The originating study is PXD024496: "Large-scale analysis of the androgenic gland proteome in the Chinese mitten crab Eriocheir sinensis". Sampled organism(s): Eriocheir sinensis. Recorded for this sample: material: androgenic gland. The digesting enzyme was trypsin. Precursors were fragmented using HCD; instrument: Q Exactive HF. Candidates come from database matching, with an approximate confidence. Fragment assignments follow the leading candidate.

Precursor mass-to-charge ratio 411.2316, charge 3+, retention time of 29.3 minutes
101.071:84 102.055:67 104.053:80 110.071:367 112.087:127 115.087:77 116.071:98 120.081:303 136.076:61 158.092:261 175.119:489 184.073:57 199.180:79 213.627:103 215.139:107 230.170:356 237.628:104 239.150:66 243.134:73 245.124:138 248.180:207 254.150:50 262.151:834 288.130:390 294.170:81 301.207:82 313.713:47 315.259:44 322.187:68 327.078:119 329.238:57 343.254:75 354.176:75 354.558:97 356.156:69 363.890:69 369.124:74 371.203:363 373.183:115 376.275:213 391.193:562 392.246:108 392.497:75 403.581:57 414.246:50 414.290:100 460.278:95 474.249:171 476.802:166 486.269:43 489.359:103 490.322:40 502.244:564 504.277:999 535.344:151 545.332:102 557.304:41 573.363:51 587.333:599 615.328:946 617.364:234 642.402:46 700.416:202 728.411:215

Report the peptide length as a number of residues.
It contains 10 residues.

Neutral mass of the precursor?
The neutral mass is 1230.673 Da, from (m/z − 1.00728) × 3.

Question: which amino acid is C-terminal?
Arginine, i.e. R.

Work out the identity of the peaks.
- 175.12: y1+ +R
- 262.15: y2+ +S
- 391.19: y3+ +E
- 504.28: y4+ +L
- 617.36: y5+ +I
- 371.20: b3+ +VRD
- 502.24: b4+ +M
- 615.33: b5+ +L
- 728.41: b6+ +I
- 158.09: y1-NH3+
- 245.12: y2-NH3+
- 373.18: y3-H2O+
- 486.27: y4-H2O+
- 239.15: b2-NH3+
- 120.08: b2-NH3++
- 354.18: b3-NH3+
- 474.25: a4+
- 587.33: a5+
- 700.42: a6+
- 215.14: internal LE-CO
- 243.13: internal LE
- 102.06: E immonium
- 104.05: M immonium
- 112.09: R-NH3 immonium

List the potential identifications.
VRDMLILESR (99%)

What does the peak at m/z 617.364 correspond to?
It is y5+ at m/z 617.364: the last 5 residues (ILESR), charge 1+.

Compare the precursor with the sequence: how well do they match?
The theoretical m/z is 411.2324, which gives an error of -2.0 ppm.

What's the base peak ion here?
It is y4+ at m/z 504.277: the last 4 residues (LESR), charge 1+.

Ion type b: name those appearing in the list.
b3, b4, b5 and b6.